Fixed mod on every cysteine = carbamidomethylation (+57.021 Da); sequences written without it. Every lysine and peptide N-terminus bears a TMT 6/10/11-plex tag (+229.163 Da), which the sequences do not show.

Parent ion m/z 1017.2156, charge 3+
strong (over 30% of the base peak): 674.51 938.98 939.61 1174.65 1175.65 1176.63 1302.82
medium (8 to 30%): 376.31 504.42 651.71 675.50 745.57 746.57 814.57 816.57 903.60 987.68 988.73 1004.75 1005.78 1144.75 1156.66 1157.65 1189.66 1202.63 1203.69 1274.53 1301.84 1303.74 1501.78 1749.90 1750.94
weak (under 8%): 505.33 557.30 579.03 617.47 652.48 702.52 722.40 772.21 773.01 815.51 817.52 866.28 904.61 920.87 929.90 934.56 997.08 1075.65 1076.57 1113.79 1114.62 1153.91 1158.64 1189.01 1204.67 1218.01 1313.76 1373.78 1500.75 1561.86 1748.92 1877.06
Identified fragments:
- y(1) +K, 376.31
- y(2) +Q, 504.42
- y(3) +L, 617.47
- y(4) +G, 674.51
- y(5) +A, 745.57
- y(6) +A, 816.57
- y(7) +S, 903.60
- y(8) +T, 1004.75
- y(11) +PTV, 1301.84
- y(11)²⁺, 651.71
- y(17)²⁺, 938.98
- b(5), 814.57
- b(8) +SSS, 1075.65
- b(9) +V, 1174.65
- b(15), 1748.92
- y(8)-NH3, 987.68
- b(9)-H2O, 1156.66
- b(9)-NH3, 1157.65
- b(13)-H2O²⁺, 772.21
- y(2) 13C, 505.33
- y(5) 13C, 746.57
- y(6) 13C, 817.52
- y(7) 13C, 904.61
- y(8)-NH3 13C, 988.73
- b(9)-NH3 13C, 1158.64
Candidate: QDDLISSSVPSTTSTPTVTSAAGLQK - 99%
Modified residues: only the fixed ones | Share of listed intensity explained: 46% | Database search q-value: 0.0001 | Protein match: Protein phosphatase 1 regulatory subunit 12A (PPP1R12A, O14974)

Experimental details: Sample species: Homo sapiens. The sample: run type: fraction series; strain: Jurkat; material: cells; health: T-cell acute lymphoblastic leukemia cell line; time: 4 hours; tmt channels: vehicle (DMSO) x3, ALV1 1 µM, ALV2 1 µM; fraction: 10. The peptides result from digestion with trypsin. For these measurements the instrument was Orbitrap Fusion Lumos and fragmentation was done by CID. MS2 resolution: low (0.5 m/z tolerance).